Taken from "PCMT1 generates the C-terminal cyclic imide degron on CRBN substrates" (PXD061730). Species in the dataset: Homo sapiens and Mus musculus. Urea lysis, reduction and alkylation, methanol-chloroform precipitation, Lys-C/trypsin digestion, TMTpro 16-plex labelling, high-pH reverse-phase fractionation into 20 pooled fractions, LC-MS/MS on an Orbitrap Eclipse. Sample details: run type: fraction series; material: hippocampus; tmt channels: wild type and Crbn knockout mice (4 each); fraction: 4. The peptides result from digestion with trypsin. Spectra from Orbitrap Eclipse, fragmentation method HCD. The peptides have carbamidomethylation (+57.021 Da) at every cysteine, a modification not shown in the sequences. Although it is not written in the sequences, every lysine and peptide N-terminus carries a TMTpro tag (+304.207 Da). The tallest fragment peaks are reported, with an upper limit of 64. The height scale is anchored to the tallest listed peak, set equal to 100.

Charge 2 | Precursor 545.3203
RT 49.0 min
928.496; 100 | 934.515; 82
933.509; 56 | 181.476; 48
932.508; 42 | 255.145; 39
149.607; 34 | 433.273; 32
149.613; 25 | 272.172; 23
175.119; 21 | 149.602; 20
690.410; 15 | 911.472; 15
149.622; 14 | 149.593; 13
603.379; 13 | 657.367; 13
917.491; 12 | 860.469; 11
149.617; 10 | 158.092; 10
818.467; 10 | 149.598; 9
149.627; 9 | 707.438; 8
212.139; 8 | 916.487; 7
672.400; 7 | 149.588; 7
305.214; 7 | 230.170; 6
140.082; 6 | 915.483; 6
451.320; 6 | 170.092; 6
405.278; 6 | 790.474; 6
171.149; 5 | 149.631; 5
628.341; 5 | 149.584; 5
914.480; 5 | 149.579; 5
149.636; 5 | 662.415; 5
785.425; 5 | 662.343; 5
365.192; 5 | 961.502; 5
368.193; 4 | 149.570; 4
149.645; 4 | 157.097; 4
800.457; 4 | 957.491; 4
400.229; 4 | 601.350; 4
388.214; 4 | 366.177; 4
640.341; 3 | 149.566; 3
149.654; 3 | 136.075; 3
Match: QIGSQPR - 98%
Modifications: only the fixed ones | Formula: C40[13C]7H81N13[15N]2O14 | Calculated monoisotopic mass: 1088.6263 Da | Bond coverage: 5 of 6 | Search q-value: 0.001 | Observed mass: 1088.626 Da
Marked peaks:
255.15  y2-NH3
433.27  b1
272.17  y2
175.12  y1
690.41  b4
603.38  b3
657.37  y6
158.09  y1-NH3
818.47  b5
672.40  b4-H2O
305.21  tag ion
405.28  a1
790.47  a5
662.42  a4
800.46  b5-H2O
400.23  y3
640.34  y6-NH3